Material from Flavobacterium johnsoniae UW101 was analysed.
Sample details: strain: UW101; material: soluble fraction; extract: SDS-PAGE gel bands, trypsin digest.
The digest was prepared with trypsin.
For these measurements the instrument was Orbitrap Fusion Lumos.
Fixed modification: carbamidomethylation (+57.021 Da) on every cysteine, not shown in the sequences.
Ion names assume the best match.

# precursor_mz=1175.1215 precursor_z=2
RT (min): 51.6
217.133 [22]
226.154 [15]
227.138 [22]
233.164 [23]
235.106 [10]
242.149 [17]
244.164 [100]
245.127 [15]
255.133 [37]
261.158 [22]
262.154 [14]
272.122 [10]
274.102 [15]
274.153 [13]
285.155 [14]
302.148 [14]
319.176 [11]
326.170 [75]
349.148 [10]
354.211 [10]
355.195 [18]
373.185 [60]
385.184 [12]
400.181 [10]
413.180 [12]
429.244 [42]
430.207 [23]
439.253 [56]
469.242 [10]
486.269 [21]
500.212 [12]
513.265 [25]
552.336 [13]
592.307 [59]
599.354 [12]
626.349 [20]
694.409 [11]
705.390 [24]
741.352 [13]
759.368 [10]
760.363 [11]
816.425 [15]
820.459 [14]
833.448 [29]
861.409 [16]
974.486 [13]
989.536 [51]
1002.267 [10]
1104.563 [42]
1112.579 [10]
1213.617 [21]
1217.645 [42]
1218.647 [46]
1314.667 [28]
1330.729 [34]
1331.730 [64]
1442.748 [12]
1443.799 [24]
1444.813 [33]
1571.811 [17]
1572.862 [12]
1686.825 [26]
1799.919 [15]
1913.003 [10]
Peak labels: 244.164: y2, 429.244: y4, 592.307: y5, 705.390: y6, 833.448: y7, 989.536: y9, 1104.563: y10, 1217.645: y11, 1330.729: y12, 261.158: b2, 226.154: y2-H2O, 227.138: y2-NH3, 354.211: y3-H2O, 355.195: y3-NH3, 816.425: y7-NH3, 760.363: b7-H2O, 233.164: a2, 272.122: int DGV, 274.102: int SEG, 285.155: int GVQ, 302.148: int GPF, 349.148: int YGQ, 373.185: int PFQ, 400.181: int DGVQ, 430.207: int GPFQ, 486.269: int PFQL, 599.354: int PFQLL, 1218.647: y11 iso1
Rank 1: IFSEGPFQLLLDGVQIYGQPK
Certainty: very high, 99%
Next best: -
Chemical formula: C111H169N25O31 | Precursor error: -5.6 ppm | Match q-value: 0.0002 | Taxon: Flavobacterium johnsoniae | Precursor neutral mass: 2348.228 Da